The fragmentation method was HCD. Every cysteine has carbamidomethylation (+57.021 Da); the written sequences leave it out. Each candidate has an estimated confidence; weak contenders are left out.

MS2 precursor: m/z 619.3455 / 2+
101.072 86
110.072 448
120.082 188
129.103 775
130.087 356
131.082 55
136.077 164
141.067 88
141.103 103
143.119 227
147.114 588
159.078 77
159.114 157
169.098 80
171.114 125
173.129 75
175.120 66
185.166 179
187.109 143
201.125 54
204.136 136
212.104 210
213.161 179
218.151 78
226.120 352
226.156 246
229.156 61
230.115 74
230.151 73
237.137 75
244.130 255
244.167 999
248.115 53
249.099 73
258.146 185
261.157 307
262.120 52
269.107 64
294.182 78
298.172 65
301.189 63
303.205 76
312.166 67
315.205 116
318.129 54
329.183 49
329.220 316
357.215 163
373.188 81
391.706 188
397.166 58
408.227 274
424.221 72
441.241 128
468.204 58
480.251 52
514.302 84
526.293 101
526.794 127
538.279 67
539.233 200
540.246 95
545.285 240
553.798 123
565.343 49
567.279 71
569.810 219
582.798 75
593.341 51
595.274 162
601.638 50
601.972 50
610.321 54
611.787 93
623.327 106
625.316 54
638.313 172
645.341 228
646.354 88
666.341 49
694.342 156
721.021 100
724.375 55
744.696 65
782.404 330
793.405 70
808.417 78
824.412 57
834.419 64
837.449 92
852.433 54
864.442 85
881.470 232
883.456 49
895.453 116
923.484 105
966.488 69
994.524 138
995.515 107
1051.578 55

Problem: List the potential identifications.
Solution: VSGIVHMQAAPK
Confidence: firm, 99%

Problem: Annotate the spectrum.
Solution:
244.167 y2
129.103 y1-H2O
147.114 y1
110.072 imm(H)
130.087 y1-NH3
226.120 b3-H2O
782.404 y7
329.220 a4
244.130 b3
226.156 y2-H2O
881.470 y8
645.341 y6
143.119 GI-CO internal
569.810 y11²⁺
391.706 y7²⁺
258.146 SGI internal
185.166 IV-CO internal
213.161 IV internal
357.215 b4
159.114 a2
187.109 b2
994.524 b10
441.241 y8²⁺
526.794 y10²⁺+i
171.114 GI internal
315.205 y3
923.484 b9
526.293 y10²⁺
101.072 imm(Q)
864.442 y8-NH3
514.302 y5
169.098 b2-H2O
237.137 VH internal
269.107 HM internal
397.166 HMQ internal
468.204 HMQA internal
1051.578 y10
593.341 b6

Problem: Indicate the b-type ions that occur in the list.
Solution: b2, b3, b4, b6, b9 and b10.

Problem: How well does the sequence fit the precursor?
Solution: Theoretical m/z 619.3397; mass error +9.3 ppm.